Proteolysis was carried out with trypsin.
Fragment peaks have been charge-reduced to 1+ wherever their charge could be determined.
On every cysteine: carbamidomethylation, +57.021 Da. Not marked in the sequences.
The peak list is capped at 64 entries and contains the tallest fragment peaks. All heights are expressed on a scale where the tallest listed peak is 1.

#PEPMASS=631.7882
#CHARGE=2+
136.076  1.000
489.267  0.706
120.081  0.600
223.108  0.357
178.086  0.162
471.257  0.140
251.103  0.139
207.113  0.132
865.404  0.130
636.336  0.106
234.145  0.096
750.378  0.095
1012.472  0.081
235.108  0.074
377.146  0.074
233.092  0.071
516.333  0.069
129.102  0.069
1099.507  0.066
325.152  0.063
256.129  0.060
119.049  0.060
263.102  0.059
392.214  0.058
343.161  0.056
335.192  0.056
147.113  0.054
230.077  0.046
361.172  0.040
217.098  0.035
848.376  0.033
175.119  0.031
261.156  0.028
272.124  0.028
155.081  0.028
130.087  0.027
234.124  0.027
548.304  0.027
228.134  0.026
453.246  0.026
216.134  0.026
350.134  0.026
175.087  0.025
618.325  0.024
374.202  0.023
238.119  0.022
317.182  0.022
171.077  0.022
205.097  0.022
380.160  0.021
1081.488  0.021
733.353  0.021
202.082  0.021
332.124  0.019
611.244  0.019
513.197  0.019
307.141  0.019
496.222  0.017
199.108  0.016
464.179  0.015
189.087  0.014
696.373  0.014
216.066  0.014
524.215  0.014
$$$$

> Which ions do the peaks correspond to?
ion	m/z
y1 +K	147.113
y2 +S	234.145
y3 +T	335.192
y4 +G	392.214
y5 +P	489.267
y6 +F	636.336
y7 +N	750.378
y8 +D	865.404
y9 +F	1012.472
y10 +S	1099.507
b2 +YS	251.103
b4 +FD	513.197
y1-H2O	129.102
y1-NH3	130.087
y2-H2O	216.134
y3-H2O	317.182
y4-H2O	374.202
y5-H2O	471.257
y6-H2O	618.325
y7-NH3	733.353
y8-NH3	848.376
y10-H2O	1081.488
b2-H2O	233.092
b3-H2O	380.160
a2	223.108
internal PG	155.081
internal TS-H2O	171.077
internal TS	189.087
internal DN-CO	202.082
internal SF-CO	207.113
internal SF-H2O	217.098
internal DN	230.077
internal SF	235.108
internal PGT-H2O	238.119
internal PGT	256.129
internal FD	263.102
internal SFD-H2O	332.124
internal PGTS	343.161
internal SFD	350.134
internal FDN	377.146
internal SFDN	464.179
internal FDNF	524.215
imm F	120.081
imm Y	136.076

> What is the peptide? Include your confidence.
YSFDNFPGTSK - high

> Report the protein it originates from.
Glucosidase II subunit alpha (L8B8V1, Spodoptera frugiperda), residues 495 to 505; it is shared, with other genes numbering 1.